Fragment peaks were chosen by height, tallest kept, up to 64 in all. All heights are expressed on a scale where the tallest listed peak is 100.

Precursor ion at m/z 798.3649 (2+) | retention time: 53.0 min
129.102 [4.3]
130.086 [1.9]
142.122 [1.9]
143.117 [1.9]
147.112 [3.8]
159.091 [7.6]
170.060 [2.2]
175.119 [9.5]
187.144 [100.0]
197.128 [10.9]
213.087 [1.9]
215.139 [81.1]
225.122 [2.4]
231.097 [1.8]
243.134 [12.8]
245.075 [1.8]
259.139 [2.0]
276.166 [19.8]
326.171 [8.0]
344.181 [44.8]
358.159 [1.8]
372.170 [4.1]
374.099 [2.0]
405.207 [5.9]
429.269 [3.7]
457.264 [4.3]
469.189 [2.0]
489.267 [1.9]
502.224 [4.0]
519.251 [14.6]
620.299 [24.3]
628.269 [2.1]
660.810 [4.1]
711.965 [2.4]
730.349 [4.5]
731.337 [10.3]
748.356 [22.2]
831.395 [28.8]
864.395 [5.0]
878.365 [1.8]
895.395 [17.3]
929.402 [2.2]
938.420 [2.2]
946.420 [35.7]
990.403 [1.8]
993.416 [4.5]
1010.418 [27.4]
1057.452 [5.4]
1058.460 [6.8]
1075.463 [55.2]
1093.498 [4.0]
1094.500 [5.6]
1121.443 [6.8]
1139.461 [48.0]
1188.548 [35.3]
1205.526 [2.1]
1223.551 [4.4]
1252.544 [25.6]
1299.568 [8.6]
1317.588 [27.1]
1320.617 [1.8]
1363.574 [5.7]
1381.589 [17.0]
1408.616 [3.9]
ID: TLEIEDM[+15.9949]QTNETR - 99%
Modifications: oxidation on M7 | Formula: C63H106N18O28S | Matched intensity: 88% | Protein match: protein-tyrosine-phosphatase (MEDL_45482, A0A8S3TGL1) | Position in protein: 169-181 | Measured neutral mass: 1594.715 Da
Peak assignments:
175.119,y1
276.166,y2
405.207,y3
519.251,y4
620.299,y5
748.356,y6
895.395,y7
1010.418,y8
1139.461,y9
1252.544,y10
1381.589,y11
215.139,b2
344.181,b3
457.264,b4
259.139,y2-NH3
502.224,y4-NH3
730.349,y6-H2O
731.337,y6-NH3
831.395,y7-CH4SO
878.365,y7-NH3
946.420,y8-CH4SO
1075.463,y9-CH4SO
1121.443,y9-H2O
1188.548,y10-CH4SO
1317.588,y11-CH4SO
1363.574,y11-H2O
197.128,b2-H2O
326.171,b3-H2O
187.144,a2
429.269,a4
213.087,internal ET-H2O
225.122,internal LE-H2O
231.097,internal ET
243.134,internal LE
245.075,internal ED
358.159,internal IED

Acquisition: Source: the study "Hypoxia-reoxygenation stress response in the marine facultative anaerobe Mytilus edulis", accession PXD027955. Sample source (organism): Mytilus edulis. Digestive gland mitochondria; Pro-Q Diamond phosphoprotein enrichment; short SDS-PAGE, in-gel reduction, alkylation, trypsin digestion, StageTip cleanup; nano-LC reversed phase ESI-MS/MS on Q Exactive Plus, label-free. Recorded for this sample: material: digestive gland mitochondria; extract: phosphoprotein enrichment; treatment: hypoxia-reoxygenation (10 min anoxia, 15 min reoxygenation). Protease for the digest: trypsin.